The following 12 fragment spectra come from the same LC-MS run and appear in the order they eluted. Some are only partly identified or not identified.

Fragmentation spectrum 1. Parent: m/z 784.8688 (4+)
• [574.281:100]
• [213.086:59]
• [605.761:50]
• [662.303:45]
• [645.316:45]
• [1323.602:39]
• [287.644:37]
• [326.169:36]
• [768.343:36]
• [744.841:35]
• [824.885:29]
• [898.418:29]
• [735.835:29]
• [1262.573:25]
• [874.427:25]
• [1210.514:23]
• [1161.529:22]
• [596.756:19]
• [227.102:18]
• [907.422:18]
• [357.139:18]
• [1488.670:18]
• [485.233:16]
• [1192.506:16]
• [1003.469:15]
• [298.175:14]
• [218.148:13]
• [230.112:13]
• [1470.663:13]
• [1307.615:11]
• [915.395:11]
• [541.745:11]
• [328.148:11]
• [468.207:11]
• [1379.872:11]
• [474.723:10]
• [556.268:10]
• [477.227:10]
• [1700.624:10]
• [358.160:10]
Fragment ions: 213.086 -> internal PD, 218.148 -> y2, 227.102 -> internal PE, 230.112 -> y5-H2O++, 287.644 -> y6++, 326.169 -> internal IPD, 328.148 -> internal PET, 357.139 -> internal PSGD, 358.160 -> internal EID, 474.723 -> b8-H2O++, 477.227 -> y5, 485.233 -> internal PSGDK, 556.268 -> y6-H2O, 574.281 -> y6, 596.756 -> b10-H2O++, 605.761 -> b10++, 645.316 -> y7, 662.303 -> b11++, 735.835 -> y15-H2O++, 744.841 -> y15++, 768.343 -> b13++, 824.885 -> b14++, 874.427 -> y9, 898.418 -> y18-H2O++, 907.422 -> y18++, 1003.469 -> y10, 1161.529 -> y12, 1192.506 -> b10-H2O, 1210.514 -> b10, 1262.573 -> y13, 1323.602 -> b11, 1470.663 -> y15-H2O, 1488.670 -> y15
Match: EHKEIDDVDEIPDIPETGTETQAPSGDKA
Match confidence: 90%
Elemental formula: C131H206N34O55 | Matched intensity: 92% | Protein match: Bbc-1 (MSMEI_1315, I7FFZ0) | Residues: 445-473 | Neutral mass: 3135.446 Da

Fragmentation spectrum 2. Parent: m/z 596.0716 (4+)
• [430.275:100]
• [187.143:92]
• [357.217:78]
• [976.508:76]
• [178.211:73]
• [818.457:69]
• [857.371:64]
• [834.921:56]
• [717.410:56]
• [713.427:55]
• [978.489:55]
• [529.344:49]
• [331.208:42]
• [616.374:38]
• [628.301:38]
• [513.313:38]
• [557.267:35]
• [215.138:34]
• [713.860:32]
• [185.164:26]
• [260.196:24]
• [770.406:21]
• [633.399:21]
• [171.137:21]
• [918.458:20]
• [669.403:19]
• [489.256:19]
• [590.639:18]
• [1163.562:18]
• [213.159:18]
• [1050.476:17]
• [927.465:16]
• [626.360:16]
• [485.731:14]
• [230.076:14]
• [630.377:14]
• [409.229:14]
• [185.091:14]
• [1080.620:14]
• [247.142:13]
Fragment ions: 185.091 -> internal PS, 185.164 -> internal VL-CO, 213.159 -> internal VL, 247.142 -> internal FV, 331.208 -> y3, 357.217 -> y7++, 430.275 -> y4, 489.256 -> b4-NH3, 529.344 -> y5, 616.374 -> y6, 713.427 -> y7, 713.860 -> b13++, 770.406 -> b14++, 834.921 -> b15++, 918.458 -> b17-NH3++
Match: MKFVLASYGTRGDIEPSVVVGR
Match confidence: 90%
Elemental formula: C106H173N29O31S | Matched intensity: 40% | Protein match: Glycosyl transferase (gtf1, A0QPG4) | Residues: 1-22 | Neutral mass: 2380.257 Da

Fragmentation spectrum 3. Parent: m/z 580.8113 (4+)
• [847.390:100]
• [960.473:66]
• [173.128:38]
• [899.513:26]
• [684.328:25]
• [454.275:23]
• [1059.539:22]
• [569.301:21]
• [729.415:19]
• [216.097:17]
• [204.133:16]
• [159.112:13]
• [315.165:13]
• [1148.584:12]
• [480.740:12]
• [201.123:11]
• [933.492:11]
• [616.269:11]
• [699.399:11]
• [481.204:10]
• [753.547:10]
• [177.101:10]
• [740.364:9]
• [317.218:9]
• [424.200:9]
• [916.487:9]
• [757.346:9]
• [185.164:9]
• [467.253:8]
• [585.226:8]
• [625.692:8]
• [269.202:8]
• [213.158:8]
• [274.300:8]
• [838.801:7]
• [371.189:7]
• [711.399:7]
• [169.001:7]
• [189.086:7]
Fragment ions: 159.112 -> y3++, 173.128 -> a2, 185.164 -> internal VL-CO, 201.123 -> b2, 204.133 -> y2, 213.158 -> internal VL, 216.097 -> internal SQ, 315.165 -> internal SQV, 317.218 -> y3, 424.200 -> y7++, 454.275 -> y4, 480.740 -> y8++, 481.204 -> internal DDHI, 569.301 -> y5, 684.328 -> y6, 711.399 -> b7-H2O, 729.415 -> b7, 847.390 -> y7, 899.513 -> b9, 960.473 -> y8, 1059.539 -> y9
Match: LSALKSEIGFSQVLYDDHIGK
Match confidence: 99%
Elemental formula: C105H166N26O33 | Matched intensity: 75% | Protein match: Aspartokinase (ask, I7GFK4) | Residues: 326-346 | Neutral mass: 2319.216 Da

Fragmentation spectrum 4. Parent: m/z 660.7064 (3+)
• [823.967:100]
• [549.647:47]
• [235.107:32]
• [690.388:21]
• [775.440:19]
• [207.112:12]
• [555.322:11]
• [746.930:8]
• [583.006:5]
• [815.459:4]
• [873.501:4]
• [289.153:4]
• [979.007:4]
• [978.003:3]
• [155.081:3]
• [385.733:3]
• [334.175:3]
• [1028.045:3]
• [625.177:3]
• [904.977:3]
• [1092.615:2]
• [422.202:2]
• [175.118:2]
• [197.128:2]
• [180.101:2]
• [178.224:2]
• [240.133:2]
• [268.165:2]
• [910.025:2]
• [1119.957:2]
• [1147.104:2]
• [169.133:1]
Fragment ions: 155.081 -> internal PG, 169.133 -> internal VP-CO, 175.118 -> y1, 197.128 -> internal VP, 207.112 -> a2, 235.107 -> b2, 268.165 -> internal AVP, 334.175 -> b3, 385.733 -> y7++, 549.647 -> y16+++, 555.322 -> y10++, 690.388 -> y13++, 746.930 -> y14++, 775.440 -> y15++, 815.459 -> y16-NH3++, 823.967 -> y16++, 873.501 -> y17++, 1092.615 -> y10-NH3
Match: YAVPGLGNVPLETGPLARR
Match confidence: 90%
Elemental formula: C89H146N26O25 | Matched intensity: 88% | Protein match: Hydrogenase-2, large subunit (hybC, A0QUM7) | Residues: 345-363 | Neutral mass: 1979.097 Da

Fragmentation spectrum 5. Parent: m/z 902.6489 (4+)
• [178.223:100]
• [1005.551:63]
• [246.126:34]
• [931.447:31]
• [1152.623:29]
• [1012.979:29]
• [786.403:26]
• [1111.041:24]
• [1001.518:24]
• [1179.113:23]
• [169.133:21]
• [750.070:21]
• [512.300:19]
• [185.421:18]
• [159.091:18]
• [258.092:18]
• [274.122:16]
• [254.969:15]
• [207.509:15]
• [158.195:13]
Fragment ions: 159.091 -> imm(W), 246.126 -> a2, 258.092 -> internal C(+57.02)P, 274.122 -> b2, 931.447 -> y17++, 1005.551 -> y10, 1012.979 -> y18++, 1111.041 -> y20++, 1152.623 -> y11
Match: C(+57.02)ILC(+57.02)AC(+57.02)C(+57.02)TTSC(+57.02)PVYWSEGSYFGPAAIVNAHR
Match confidence: 60%
Alternatives: something unlisted (confidence 40%)
Neutral mass: 3606.566 Da

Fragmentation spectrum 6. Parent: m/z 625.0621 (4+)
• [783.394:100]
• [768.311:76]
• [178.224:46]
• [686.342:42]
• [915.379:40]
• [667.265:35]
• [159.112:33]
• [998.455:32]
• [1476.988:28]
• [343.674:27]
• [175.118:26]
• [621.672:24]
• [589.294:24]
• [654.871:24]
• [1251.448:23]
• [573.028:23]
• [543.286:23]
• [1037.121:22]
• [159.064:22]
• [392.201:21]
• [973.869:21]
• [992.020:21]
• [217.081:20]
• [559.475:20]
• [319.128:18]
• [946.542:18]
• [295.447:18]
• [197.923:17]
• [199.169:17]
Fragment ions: 175.118 -> y1, 343.674 -> y6++, 392.201 -> y7++, 589.294 -> y5, 686.342 -> y6, 783.394 -> y7, 998.455 -> b8-H2O
Match: ELEEIRDMISELQQPPPTTDR
Match confidence: 60%
Alternatives: something unlisted (confidence 40%)
Neutral mass: 2496.219 Da

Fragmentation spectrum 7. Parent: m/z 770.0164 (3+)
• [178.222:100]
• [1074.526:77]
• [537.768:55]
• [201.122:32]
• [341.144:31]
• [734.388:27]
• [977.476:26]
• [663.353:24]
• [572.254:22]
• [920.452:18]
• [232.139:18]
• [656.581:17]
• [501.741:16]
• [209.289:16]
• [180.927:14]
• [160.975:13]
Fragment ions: 201.122 -> a2, 232.139 -> y2, 341.144 -> internal PGGE, 537.768 -> y11++, 572.254 -> b5, 663.353 -> y6, 734.388 -> y7, 920.452 -> y9, 977.476 -> y10, 1074.526 -> y11
Match: DIDDLIM(+15.99)GC(+57.02)GQPGGEAGFNIGR
Match confidence: 90%
Elemental formula: C95H150N28O35S2 | Matched intensity: 65% | Protein match: Beta-ketoadipyl CoA thiolase (MSMEG_5273, A0R2Y1) | Residues: 49-70 | Neutral mass: 2307.027 Da

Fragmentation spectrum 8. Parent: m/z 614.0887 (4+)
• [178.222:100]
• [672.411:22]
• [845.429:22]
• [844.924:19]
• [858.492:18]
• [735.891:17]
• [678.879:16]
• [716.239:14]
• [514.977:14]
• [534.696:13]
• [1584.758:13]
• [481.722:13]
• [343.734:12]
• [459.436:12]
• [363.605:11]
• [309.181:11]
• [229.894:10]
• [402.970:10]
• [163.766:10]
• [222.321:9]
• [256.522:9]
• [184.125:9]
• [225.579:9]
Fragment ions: 672.411 -> y6, 735.891 -> y13++, 844.924 -> y15++, 845.429 -> y15++ 13C, 858.492 -> y7
Match: AGLPTLVLSMDANQALWGAQIKR
Match confidence: 60%
Alternatives: something unlisted (confidence 40%)
Neutral mass: 2452.326 Da

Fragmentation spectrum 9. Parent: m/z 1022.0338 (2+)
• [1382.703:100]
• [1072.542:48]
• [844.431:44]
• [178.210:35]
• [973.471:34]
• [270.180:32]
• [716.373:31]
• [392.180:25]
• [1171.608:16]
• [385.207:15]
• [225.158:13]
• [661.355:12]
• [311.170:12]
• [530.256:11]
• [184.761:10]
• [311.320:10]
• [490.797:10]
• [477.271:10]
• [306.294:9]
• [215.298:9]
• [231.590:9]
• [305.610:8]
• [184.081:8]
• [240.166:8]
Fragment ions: 270.180 -> b3, 311.170 -> internal PNV, 385.207 -> internal VVEG, 392.180 -> internal LYD, 530.256 -> b5-H2O, 661.355 -> b6, 716.373 -> y6, 844.431 -> y8, 973.471 -> y9, 1072.542 -> y10, 1171.608 -> y11, 1382.703 -> y13
Match: GVLYDLPNVVEGAPEMLAR
Match confidence: 90%
Elemental formula: C91H147N23O28S | Matched intensity: 73% | Neutral mass: 2042.053 Da

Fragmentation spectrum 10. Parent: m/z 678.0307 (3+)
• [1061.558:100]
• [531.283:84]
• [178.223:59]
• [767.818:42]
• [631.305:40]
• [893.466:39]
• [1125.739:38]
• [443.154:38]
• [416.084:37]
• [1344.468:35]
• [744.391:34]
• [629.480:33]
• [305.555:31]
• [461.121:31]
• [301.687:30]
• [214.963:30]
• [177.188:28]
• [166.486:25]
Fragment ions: 531.283 -> y9++, 631.305 -> b6, 744.391 -> b7, 893.466 -> y7, 1061.558 -> y9
Match: LPADYALQVPADYIDVLR
Match confidence: 60%
Alternatives: something unlisted (confidence 40%)
Neutral mass: 2031.070 Da

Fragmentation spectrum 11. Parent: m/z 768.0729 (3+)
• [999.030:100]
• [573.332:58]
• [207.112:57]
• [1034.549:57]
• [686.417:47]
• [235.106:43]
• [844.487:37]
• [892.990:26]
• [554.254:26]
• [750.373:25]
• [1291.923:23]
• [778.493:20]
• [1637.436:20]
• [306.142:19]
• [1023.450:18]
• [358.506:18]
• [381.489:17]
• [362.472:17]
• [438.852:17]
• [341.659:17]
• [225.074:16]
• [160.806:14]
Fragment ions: 207.112 -> a2, 235.106 -> b2, 306.142 -> b3, 573.332 -> y5, 686.417 -> y6, 844.487 -> y8, 892.990 -> y17++, 999.030 -> y19++, 1034.549 -> y20++
Match: SFAPDLAERAAESLSALGVELR
Match confidence: 90%
Elemental formula: C100H164N28O34 | Matched intensity: 64% | Neutral mass: 2301.197 Da

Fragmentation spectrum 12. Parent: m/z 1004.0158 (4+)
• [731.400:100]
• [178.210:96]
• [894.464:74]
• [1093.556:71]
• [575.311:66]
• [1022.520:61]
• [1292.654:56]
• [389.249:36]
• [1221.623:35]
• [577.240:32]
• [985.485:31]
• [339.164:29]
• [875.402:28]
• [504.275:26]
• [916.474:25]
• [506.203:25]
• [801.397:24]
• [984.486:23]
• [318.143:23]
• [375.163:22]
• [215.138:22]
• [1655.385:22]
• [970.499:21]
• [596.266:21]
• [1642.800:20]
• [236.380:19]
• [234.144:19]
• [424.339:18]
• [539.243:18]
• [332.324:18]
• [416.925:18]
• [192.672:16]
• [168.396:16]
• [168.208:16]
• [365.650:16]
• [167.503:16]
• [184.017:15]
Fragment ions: 215.138 -> a2, 318.143 -> internal PGY, 339.164 -> b3-H2O, 375.163 -> internal PGYG, 389.249 -> y3, 504.275 -> y4, 506.203 -> internal PGYGM, 539.243 -> b5-H2O, 575.311 -> y5, 577.240 -> internal PGYGMA, 596.266 -> b6-H2O, 731.400 -> y7, 801.397 -> b16-H2O++, 894.464 -> y8, 916.474 -> b18++, 984.486 -> y19++, 1022.520 -> y9, 1093.556 -> y10, 1221.623 -> y11, 1292.654 -> y12
Match: EINAEGVAELLAHANSVIITPGYGMAVAQAQYGVADLTR
Match confidence: 90%
Elemental formula: C176H282N48O57S | Matched intensity: 66% | Protein match: NAD(P) transhydrogenase subunit beta (MSMEI_0105, I7FVJ9) | Residues: 305-343 | Neutral mass: 4012.034 Da

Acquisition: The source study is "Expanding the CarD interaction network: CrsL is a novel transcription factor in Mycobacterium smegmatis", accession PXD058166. Species: Mycolicibacterium smegmatis. Sample conditions: material: cells; genotype: ApeB-FLAG; treatment: anhydrotetracycline induction; dose: 10 ng/mL anhydrotetracycline; time: stationary phase (24 h); medium: Middlebrook 7H9 with 0.2% glycerol and 0.05% Tween 80; extract: anti-FLAG immunoprecipitation eluate. Enzyme used for proteolysis: trypsin. The measurements used Orbitrap Fusion Lumos as the mass spectrometer and HCD for fragmentation.